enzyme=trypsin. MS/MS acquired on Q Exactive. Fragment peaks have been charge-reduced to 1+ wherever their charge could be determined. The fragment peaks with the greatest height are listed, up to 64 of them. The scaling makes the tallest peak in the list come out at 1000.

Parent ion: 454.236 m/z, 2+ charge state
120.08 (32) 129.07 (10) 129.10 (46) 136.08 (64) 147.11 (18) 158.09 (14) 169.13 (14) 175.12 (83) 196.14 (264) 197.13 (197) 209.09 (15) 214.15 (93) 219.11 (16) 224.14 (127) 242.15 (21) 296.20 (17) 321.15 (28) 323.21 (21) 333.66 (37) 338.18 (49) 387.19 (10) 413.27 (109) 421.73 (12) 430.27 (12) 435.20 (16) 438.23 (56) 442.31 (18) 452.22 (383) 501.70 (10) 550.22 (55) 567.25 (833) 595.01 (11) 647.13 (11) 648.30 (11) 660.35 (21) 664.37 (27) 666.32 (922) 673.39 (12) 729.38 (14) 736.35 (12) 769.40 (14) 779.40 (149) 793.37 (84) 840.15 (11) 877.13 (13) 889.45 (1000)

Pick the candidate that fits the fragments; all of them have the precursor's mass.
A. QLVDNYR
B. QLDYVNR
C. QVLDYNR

Choice A, QLVDNYR. Matched fragment ions of the b and y series: 8 for A, 5 for B and 4 for C.

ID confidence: very high
Peaks accounted for: 175.12 (y1) | 338.18 (y2) | 452.22 (y3) | 567.25 (y4) | 666.32 (y5) | 333.66 (y5++) | 779.40 (y6) | 242.15 (b2) | 158.09 (y1-NH3) | 321.15 (y2-NH3) | 435.20 (y3-NH3) | 550.22 (y4-NH3) | 648.30 (y5-H2O) | 224.14 (b2-H2O) | 323.21 (b3-H2O) | 438.23 (b4-H2O) | 214.15 (a2) | 136.08 (immonium Y)